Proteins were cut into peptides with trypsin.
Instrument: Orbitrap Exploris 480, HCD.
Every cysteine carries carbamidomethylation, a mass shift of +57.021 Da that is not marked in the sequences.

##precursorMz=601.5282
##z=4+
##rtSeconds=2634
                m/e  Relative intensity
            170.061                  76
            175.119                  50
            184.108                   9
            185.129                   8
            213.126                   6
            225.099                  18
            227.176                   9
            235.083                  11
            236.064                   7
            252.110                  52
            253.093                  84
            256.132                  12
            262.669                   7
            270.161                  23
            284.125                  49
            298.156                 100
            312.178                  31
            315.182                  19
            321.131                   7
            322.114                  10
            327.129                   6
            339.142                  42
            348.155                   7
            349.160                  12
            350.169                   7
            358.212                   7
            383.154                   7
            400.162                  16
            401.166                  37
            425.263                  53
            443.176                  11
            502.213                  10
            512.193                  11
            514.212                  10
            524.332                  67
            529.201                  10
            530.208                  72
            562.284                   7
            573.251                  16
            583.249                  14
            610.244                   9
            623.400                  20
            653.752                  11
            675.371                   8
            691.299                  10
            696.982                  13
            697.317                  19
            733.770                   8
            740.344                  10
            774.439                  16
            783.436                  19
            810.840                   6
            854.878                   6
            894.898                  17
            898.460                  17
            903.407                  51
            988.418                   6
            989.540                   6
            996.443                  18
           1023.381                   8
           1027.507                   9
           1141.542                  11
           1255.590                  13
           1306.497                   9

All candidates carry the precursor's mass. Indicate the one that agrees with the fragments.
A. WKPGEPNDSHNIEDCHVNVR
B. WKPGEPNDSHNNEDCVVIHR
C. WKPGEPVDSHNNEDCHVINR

Answer B: WKPGEPNDSHNNEDCVVIHR. Ion matches (b and y): 9 for A, 18 for B and 6 for C.

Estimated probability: 99%
Matched peaks:
175.12  y1
312.18  y2
425.26  y3
524.33  y4
262.67  y4(2+)
623.40  y5
783.44  y6
898.46  y7
1027.51  y8
1141.54  y9
1255.59  y10
740.34  y12(2+)
854.88  y14(2+)
903.41  y15(2+)
996.44  y17(2+)
696.98  y18(3+)
315.18  b2
810.84  b14(2+)
894.90  y15-NH3(2+)
298.16  b2-NH3
225.10  int SH
252.11  int HN
284.13  int PGE
321.13  int SHN-H2O
327.13  int PND
339.14  int SHN
610.24  int PGEPND
697.32  y18(3+) isotope